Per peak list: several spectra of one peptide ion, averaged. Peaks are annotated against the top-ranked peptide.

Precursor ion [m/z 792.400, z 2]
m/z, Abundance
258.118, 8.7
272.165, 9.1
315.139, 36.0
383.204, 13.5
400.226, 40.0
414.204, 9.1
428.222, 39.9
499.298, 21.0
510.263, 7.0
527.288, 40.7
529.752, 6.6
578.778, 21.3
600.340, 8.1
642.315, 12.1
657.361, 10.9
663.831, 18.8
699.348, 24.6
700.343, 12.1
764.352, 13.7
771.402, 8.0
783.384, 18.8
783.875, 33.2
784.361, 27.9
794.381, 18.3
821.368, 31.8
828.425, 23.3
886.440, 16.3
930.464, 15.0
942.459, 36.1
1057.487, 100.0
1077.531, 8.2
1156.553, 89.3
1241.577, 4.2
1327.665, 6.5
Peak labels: 258.118 is b2, 272.165 is y2, 315.139 is b3, 383.204 is y4-NH3, 400.226 is y4, 428.222 is b4, 499.298 is a5, 527.288 is b5, 578.778 is y14++, 600.340 is y6, 642.315 is b6, 657.361 is y7, 663.831 is y16++, 699.348 is b7, 700.343 is b7 isotope, 771.402 is y9, 783.384 is p-H2O++, 783.875 is p-NH3++, 828.425 is y10, 942.459 is y12, 1057.487 is y13, 1156.553 is y14, 1241.577 is b15
Possible peptides:
  WAGIVN(deam)GGGGGGSIGAPR, firm
Modifications: deamidation on N6 | Cleavages seen: 13 of 17 | Stretches of unproven order: W1-A2, S13-I14, P17-R18

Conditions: Derived from Zea mays. Tandem mass spectra were obtained by CID.